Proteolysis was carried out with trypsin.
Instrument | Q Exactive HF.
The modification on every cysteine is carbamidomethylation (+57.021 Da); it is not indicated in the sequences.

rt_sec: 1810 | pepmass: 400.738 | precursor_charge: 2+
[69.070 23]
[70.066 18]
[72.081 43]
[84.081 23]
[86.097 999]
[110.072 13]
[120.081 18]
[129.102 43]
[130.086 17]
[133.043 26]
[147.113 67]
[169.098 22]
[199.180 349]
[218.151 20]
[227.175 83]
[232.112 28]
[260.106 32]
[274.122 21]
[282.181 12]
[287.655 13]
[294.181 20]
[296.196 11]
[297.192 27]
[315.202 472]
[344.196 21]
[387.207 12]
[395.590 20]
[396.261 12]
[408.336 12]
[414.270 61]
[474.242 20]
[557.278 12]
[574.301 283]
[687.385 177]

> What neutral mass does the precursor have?
The m/z less the proton mass (1.00728), all multiplied by 2, is 799.461 Da.

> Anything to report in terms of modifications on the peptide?
None.

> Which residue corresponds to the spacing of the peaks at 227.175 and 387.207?
That is a gap of 160.032, so it matches cysteine (C) with carbamidomethylation (residue mass 160.031).

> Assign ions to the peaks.
- 86.097: Imm-L/I
- 315.202: y3
- 199.180: a2
- 574.301: y5
- 687.385: y6
- 227.175: b2
- 147.113: y1
- 414.270: y4
- 72.081: Imm-V
- 129.102: y1-H2O
- 260.106: int(CV)
- 232.112: int(CV-CO)
- 297.192: y3-H2O
- 133.043: Imm-C(cam)
- 84.081: Imm-K-NH3
- 169.098: int(PA)
- 344.196: y6^2
- 274.122: int(LC)
- 218.151: y2
- 70.066: Imm-P
- 130.086: y1-NH3
- 287.655: y5^2
- 557.278: y5-NH3
- 387.207: b3
- 396.261: y4-H2O

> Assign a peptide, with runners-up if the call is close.
ILCVPAK - 0.99